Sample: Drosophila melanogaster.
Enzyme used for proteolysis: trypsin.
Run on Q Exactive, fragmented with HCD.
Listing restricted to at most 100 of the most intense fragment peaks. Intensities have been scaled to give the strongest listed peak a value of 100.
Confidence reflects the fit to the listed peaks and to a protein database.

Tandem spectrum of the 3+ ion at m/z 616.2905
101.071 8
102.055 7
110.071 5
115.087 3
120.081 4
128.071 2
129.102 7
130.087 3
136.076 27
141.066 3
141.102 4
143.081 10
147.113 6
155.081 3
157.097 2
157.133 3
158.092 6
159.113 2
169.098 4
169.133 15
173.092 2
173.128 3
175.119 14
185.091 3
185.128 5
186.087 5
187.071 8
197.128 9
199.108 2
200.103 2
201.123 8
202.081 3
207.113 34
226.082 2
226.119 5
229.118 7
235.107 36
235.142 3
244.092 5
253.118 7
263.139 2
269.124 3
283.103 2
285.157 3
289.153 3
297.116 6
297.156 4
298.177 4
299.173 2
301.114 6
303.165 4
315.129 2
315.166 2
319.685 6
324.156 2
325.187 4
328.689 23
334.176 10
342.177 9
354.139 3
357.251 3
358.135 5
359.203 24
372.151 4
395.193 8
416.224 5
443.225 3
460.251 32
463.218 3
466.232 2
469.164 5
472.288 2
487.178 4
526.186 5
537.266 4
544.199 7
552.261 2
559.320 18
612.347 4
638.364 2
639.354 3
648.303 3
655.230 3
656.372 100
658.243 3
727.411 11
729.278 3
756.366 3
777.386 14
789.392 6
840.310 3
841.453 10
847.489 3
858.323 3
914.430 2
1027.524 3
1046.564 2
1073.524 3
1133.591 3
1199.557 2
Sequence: AYVEGGAGDGENAPVTPSR
How sure: confident
PTMs: none
Theoretical neutral mass: 1845.8493 Da
Precursor error: +0.2 ppm
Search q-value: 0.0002
Measured neutral mass: 1845.850 Da
Assigned peaks: y1 +R at 175.119, y3 +PS at 359.203, y4 +T at 460.251, y5 +V at 559.320, y6 +P at 656.372, y6^2 at 328.689, y7 +A at 727.411, y8 +N at 841.453, y10 +GE at 1027.524, y12 +GD at 1199.557, b2 +AY at 235.107, b3 +V at 334.176, b4 +E at 463.218, b7 +GGA at 648.303, y1-NH3 at 158.092, y3-NH3 at 342.177, y4-NH3 at 443.225, y6-H2O at 638.364, y6-H2O^2 at 319.685, a2 at 207.113, internal AP-CO at 141.102, internal PS-CO at 157.097, internal AP at 169.098, internal PV-CO at 169.133, internal VT-CO at 173.128, internal PS at 185.091, internal NA at 186.087, internal EG at 187.071, internal PV at 197.128, internal TP at 199.108, internal VT at 201.123, internal EN-H2O at 226.082, internal VE at 229.118, internal YV-CO at 235.142, internal EN at 244.092, internal YV at 263.139, internal GEN-H2O at 283.103, internal ENA-H2O at 297.116, internal PVT at 298.177, internal GEN at 301.114, internal ENA at 315.129, internal GENA at 372.151, immonium E at 102.055, immonium Y at 136.076